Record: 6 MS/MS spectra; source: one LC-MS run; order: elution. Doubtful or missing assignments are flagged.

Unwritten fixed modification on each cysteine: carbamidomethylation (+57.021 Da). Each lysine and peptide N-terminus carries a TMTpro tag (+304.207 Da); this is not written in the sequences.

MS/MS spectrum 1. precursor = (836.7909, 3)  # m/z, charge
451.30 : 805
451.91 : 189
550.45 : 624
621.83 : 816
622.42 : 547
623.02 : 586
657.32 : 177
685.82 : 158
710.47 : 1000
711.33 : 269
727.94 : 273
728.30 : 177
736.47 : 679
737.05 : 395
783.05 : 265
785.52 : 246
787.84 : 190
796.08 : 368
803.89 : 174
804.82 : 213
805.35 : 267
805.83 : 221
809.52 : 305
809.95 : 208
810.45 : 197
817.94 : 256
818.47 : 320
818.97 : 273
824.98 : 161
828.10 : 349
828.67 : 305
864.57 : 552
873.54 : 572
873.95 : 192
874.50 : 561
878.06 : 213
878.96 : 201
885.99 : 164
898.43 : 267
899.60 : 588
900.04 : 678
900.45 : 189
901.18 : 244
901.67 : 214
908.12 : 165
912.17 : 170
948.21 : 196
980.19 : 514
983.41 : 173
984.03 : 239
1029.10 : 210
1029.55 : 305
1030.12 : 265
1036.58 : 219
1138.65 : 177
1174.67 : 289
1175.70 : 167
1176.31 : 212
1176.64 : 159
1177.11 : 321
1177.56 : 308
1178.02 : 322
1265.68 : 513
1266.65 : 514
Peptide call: IRDVLPEDAGTYYCVK picked at isotope +1 (secure)
Modifications: only the fixed ones | Cleavages seen: 9 of 15
What each peak is: 451.30 -> y1, 550.45 -> y2, 621.83 -> b8(2+), 657.32 -> b9(2+), 685.82 -> b10(2+), 710.47 -> y3, 711.33 -> y3 13C, 736.47 -> b11(2+), 803.89 -> y11(2+), 817.94 -> b12(2+), 873.54 -> y4, 899.60 -> b13(2+), 901.67 -> b5, 1029.10 -> b15(2+), 1036.58 -> y5, 1265.68 -> y8, 1266.65 -> y8 13C

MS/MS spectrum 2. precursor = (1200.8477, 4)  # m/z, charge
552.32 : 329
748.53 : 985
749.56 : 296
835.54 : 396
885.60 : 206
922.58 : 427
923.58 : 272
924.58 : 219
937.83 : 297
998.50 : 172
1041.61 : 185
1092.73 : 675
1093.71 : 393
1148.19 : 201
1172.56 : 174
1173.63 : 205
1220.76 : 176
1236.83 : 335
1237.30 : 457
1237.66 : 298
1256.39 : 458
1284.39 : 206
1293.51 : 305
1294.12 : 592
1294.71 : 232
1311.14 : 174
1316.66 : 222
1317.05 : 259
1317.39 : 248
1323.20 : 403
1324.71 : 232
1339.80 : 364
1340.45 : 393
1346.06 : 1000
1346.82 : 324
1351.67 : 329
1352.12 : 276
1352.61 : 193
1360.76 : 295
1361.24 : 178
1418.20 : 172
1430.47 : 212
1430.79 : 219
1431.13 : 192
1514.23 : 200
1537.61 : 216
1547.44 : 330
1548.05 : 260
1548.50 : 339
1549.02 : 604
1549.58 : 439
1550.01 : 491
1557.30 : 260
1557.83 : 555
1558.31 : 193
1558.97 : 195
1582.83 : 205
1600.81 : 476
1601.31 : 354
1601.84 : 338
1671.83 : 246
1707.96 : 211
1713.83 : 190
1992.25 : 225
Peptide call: DNTYSLSSTLTLSSTDYQSHN(deam)VYACEVTHQGLSSPVTK (favoured) or DNTYSLSSTLTLSSTDYQ(deam)SHNVYACEVTHQGLSSPVTK (outside chance)
What each peak is under the best match: 552.32 -> y2, 748.53 -> y4, 749.56 -> y4 13C, 835.54 -> y5, 885.60 -> b5, 922.58 -> y6, 923.58 -> y6 13C, 937.83 -> y22(3+), 998.50 -> b6, 1092.73 -> y8, 1093.71 -> y8 13C, 1148.19 -> y18(2+), 1172.56 -> b8, 1220.76 -> y9, 1237.30 -> b30(3+), 1311.14 -> b21(2+), 1351.67 -> b34(3+) or b22-H2O(2+), 1360.76 -> b22(2+), 1514.23 -> y24(2+), 1557.30 -> y25(2+), 1557.83 -> y12 or b25(2+), 1582.83 -> b12-H2O, 1600.81 -> b12 or y26(2+), 1671.83 -> b27(2+), 1707.96 -> y28(2+)

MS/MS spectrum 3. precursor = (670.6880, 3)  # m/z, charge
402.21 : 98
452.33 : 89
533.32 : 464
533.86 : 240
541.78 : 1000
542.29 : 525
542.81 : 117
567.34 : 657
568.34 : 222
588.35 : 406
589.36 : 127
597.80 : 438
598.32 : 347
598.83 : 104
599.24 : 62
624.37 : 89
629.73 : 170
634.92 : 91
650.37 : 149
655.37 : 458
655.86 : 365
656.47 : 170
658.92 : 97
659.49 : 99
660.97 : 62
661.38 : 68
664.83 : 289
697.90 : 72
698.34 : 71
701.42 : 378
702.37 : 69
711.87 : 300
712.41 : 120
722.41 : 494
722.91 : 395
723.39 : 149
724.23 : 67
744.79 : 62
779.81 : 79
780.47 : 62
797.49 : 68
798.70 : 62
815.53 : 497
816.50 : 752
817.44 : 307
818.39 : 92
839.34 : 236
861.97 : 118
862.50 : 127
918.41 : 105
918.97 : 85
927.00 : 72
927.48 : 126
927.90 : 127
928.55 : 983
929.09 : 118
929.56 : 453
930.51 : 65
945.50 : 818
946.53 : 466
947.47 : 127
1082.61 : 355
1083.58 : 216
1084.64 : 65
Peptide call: FN(deam)TFIHEDIWNIR (secure)
Modifications: deamidation on N2 | Cleavages seen: 11 of 12
What each peak is: 402.21 -> y3, 452.33 -> b1, 533.32 -> b6(2+), 541.78 -> y8(2+), 567.34 -> b2, 568.34 -> b2 13C, 588.35 -> y4, 589.36 -> y4 13C, 597.80 -> b7(2+), 650.37 -> b3-H2O, 655.37 -> b8(2+), 664.83 -> parent-H2O(3+), 701.42 -> y5, 702.37 -> y5 13C, 711.87 -> b9(2+), 722.41 -> y11(2+), 779.81 -> y12(2+), 797.49 -> b4-H2O, 815.53 -> b4, 816.50 -> y6, 817.44 -> y6 13C, 861.97 -> b11(2+), 918.41 -> b12(2+), 927.48 -> y7-H2O, 928.55 -> b5, 945.50 -> y7, 946.53 -> y7 13C, 1082.61 -> y8, 1083.58 -> y8 13C

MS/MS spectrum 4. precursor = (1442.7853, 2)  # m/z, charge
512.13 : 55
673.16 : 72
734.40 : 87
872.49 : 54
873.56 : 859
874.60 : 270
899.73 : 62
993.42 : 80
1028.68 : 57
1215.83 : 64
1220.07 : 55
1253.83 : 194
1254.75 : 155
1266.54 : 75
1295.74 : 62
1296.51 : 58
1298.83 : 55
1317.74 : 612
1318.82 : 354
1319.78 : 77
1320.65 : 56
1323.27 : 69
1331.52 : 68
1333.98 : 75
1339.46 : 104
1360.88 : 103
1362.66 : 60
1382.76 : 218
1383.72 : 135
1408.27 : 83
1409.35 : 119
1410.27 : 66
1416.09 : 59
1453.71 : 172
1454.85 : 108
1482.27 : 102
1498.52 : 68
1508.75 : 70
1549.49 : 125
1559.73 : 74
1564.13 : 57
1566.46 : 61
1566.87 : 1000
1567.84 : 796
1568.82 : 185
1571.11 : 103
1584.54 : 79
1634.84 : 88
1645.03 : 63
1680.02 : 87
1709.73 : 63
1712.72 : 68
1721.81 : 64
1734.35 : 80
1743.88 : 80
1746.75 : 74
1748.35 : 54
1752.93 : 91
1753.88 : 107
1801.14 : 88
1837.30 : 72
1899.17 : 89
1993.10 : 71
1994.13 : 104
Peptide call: GTEAAGAMFLEAIPM(ox)SIPPEVK picked at isotope +1 (probable)
Modifications: oxidation on M15 | Cleavages seen: 8 of 21
What each peak is: 734.40 -> b5, 872.49 -> y13(2+), 873.56 -> y5, 874.60 -> y5 13C, 993.42 -> b8, 1253.83 -> b10, 1254.75 -> b10 13C, 1317.74 -> y9, 1318.82 -> y9 13C, 1382.76 -> b11, 1383.72 -> b11 13C, 1453.71 -> b12, 1454.85 -> b12 13C, 1566.87 -> b13, 1567.84 -> b13 13C, 1743.88 -> y13, 1993.10 -> b17-H2O, 1994.13 -> b17-H2O 13C

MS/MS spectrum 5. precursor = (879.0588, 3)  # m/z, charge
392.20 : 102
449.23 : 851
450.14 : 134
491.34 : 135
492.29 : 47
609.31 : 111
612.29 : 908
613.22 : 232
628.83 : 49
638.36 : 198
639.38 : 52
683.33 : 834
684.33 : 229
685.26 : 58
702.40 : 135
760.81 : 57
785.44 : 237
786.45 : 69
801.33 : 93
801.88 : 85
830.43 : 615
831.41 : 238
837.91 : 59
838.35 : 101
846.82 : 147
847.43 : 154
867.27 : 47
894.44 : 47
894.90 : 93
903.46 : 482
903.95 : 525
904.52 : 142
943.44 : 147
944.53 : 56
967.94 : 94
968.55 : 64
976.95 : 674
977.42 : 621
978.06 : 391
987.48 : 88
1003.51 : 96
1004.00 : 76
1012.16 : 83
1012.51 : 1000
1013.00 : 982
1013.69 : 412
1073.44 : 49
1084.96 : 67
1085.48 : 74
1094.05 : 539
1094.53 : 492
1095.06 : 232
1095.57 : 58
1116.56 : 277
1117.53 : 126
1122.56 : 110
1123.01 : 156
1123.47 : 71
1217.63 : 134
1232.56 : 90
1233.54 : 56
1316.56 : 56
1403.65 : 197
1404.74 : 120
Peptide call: WFFN(deam)SETGECELFAYGGCR (probable)
Modifications: deamidation on N4 | Cleavages seen: 13 of 18
What each peak is: 392.20 -> y3, 449.23 -> y4, 450.14 -> y4 13C, 491.34 -> b1, 492.29 -> b1 13C, 609.31 -> b7(2+), 612.29 -> y5, 613.22 -> y5 13C, 638.36 -> b2, 639.38 -> b2 13C, 683.33 -> y6, 684.33 -> y6 13C, 702.40 -> b9(2+), 760.81 -> y13(2+), 785.44 -> b3, 786.45 -> b3 13C, 830.43 -> y7, 831.41 -> y7 13C, 837.91 -> b11-H2O(2+), 846.82 -> b11(2+), 894.44 -> b12-H2O(2+), 903.46 -> b12(2+), 943.44 -> y8, 944.53 -> y8 13C, 967.94 -> b13-H2O(2+), 976.95 -> b13(2+), 987.48 -> b5, 1003.51 -> b14-H2O(2+), 1012.51 -> b14(2+), 1073.44 -> y18(2+), 1084.96 -> b15-H2O(2+), 1094.05 -> b15(2+), 1116.56 -> b6, 1117.53 -> b6 13C, 1122.56 -> b16(2+), 1217.63 -> b7, 1232.56 -> y10, 1233.54 -> y10 13C, 1403.65 -> b9, 1404.74 -> b9 13C

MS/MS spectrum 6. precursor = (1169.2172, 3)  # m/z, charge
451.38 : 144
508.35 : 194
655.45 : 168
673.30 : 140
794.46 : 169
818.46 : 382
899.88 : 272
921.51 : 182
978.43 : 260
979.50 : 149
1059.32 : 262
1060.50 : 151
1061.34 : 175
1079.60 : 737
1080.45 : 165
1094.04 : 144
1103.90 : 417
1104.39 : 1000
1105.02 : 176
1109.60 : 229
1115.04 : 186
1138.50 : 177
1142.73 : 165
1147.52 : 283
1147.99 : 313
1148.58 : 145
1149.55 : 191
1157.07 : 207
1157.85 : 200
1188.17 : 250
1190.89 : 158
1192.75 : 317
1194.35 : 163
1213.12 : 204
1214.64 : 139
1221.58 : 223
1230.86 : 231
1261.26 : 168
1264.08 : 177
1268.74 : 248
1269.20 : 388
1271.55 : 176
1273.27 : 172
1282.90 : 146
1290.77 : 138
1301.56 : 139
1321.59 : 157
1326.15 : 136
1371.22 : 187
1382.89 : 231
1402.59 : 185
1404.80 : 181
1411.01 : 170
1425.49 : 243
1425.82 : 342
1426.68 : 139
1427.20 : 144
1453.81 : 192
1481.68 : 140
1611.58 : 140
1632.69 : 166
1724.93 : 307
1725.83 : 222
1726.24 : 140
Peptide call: LSYTCEYGFWLSEENEITCYM(ox)GK picked at isotope +1 (secure)
Modifications: oxidation on M21 | Cleavages seen: 11 of 22
What each peak is: 451.38 -> y1, 508.35 -> y2, 655.45 -> y3, 818.46 -> y4, 978.43 -> y5, 979.50 -> y5 13C, 1079.60 -> y6, 1080.45 -> y6 13C, 1142.73 -> y16(2+), 1147.99 -> b16-H2O(2+), 1157.07 -> b16(2+), 1192.75 -> y7, 1221.58 -> b7, 1264.08 -> b18(2+), 1321.59 -> y8, 1425.49 -> b9 or b20(2+), 1611.58 -> b10, 1724.93 -> b11, 1725.83 -> b11 13C

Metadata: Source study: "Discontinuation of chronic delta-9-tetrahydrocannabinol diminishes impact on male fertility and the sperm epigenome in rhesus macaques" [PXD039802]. Biological source: Macaca mulatta. Protease for the digest: trypsin. Acquisition instrument: Orbitrap Fusion. Fragments were measured at unit resolution, so match them within 0.5 m/z.